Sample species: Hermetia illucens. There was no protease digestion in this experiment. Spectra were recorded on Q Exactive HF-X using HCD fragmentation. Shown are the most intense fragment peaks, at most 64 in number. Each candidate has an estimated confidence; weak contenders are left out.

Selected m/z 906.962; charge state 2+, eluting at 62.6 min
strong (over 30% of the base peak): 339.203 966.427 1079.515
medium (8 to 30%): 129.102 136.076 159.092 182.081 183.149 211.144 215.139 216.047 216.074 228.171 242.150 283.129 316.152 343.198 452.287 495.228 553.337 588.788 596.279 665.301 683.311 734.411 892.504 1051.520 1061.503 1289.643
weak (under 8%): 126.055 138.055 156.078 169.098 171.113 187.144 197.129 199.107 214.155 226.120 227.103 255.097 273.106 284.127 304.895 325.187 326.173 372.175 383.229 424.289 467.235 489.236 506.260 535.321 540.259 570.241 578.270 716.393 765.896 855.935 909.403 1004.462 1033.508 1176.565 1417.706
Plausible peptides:
1. AGAASHTSPEGIPIQLTY: confident, 99%
Modified residues: none
Elemental formula: C80H125N21O27
Monoisotopic mass: 1811.9054 Da
Matched intensity: 77%
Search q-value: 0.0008
Precursor neutral mass: 1811.909 Da
Assigned peaks: 136.076 [immonium Y] | 171.113 [internal GI] | 182.081 [y1] | 183.149 [internal IP-CO] | 187.144 [internal LT-CO] | 197.129 [internal LT-H2O] | 199.107 [internal PE-CO] | 211.144 [internal IP] | 214.155 [internal IQ-CO] | 215.139 [internal LT] | 227.103 [internal PE] | 242.150 [internal IQ] | 283.129 [y2] | 325.187 [internal QLT-H2O] | 339.203 [internal PIQ] | 343.198 [internal QLT] | 452.287 [internal IPIQ] | 467.235 [a6] | 495.228 [b6] | 506.260 [y4-H2O] | 540.259 [b12^2] | 553.337 [internal PIQLT] | 578.270 [b7-H2O] | 588.788 [b13^2] | 596.279 [b7] | 665.301 [b8-H2O] | 683.311 [b8] | 716.393 [y6-H2O] | 734.411 [y6] | 765.896 [b16^2] | 909.403 [b10] | 966.427 [b11] | 1051.520 [a12] | 1061.503 [b12-H2O] | 1079.515 [b12] | 1176.565 [b13] | 1289.643 [b14] | 1417.706 [b15]